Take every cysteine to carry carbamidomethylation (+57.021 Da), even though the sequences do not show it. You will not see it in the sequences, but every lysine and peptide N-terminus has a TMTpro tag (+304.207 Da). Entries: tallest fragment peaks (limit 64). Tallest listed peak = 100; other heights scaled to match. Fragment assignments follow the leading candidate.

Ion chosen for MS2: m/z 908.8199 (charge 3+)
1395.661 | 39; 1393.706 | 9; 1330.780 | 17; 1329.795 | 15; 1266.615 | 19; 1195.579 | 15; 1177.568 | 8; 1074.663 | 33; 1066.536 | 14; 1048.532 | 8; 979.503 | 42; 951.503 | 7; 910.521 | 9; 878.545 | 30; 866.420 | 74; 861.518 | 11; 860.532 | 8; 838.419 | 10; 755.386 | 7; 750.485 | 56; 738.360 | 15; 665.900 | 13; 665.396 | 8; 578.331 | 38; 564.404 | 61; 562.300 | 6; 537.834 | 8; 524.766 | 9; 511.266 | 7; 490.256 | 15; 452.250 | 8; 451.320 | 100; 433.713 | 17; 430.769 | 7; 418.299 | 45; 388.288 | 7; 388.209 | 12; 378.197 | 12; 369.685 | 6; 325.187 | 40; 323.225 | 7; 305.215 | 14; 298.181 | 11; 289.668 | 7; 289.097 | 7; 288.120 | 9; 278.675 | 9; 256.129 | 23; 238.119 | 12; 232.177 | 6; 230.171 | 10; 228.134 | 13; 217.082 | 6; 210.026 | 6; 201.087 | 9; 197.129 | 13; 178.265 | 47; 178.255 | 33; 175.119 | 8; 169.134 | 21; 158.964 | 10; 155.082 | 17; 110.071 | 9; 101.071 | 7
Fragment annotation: {"101.07": "imm Q", "155.08": "int PG", "169.13": "int PV-CO", "197.13": "int PV", "201.09": "int EA", "217.08": "int SE", "228.13": "int VQ", "238.12": "int PGT-H2O", "256.13": "int PGT", "288.12": "int SEA", "289.10": "int CQ", "305.22": "whole tag", "325.19": "int PVQ", "418.30": "b1", "451.32": "y1", "452.25": "int PGTPV", "511.27": "int PVQW", "537.83": "y6^2", "564.40": "y2", "578.33": "b2", "665.40": "y9^2", "738.36": "b3", "750.49": "y3", "838.42": "a4", "860.53": "y4-H2O", "861.52": "y4-NH3", "866.42": "b4", "878.55": "y4", "951.50": "a5", "979.50": "b5", "1048.53": "b6-H2O", "1066.54": "b6", "1074.66": "y6", "1177.57": "b7-H2O", "1195.58": "b7", "1266.62": "b8", "1329.80": "y9", "1395.66": "b9"}
Candidate peptides:
* LCCQLSEAEPGTPVQWLK (high)
Modifications: only the fixed ones | Share of listed intensity explained: 74% | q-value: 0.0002 | Protein: Obscurin (Obscn, A2AAJ9) | Protein positions: 5032-5049 | Protein's organism: Mus musculus | Measured neutral mass: 2723.438 Da | Order not fixed by the main ion series: P10-T12, P13-V14

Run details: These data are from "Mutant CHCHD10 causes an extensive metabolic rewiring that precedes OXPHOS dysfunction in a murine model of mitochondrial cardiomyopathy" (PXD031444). The material is from Mus musculus. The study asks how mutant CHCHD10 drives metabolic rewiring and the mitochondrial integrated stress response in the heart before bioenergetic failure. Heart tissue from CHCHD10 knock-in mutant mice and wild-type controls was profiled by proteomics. Sample conditions: material: heart. Protein digestion was performed with trypsin. Measured on Orbitrap Fusion Lumos (HCD).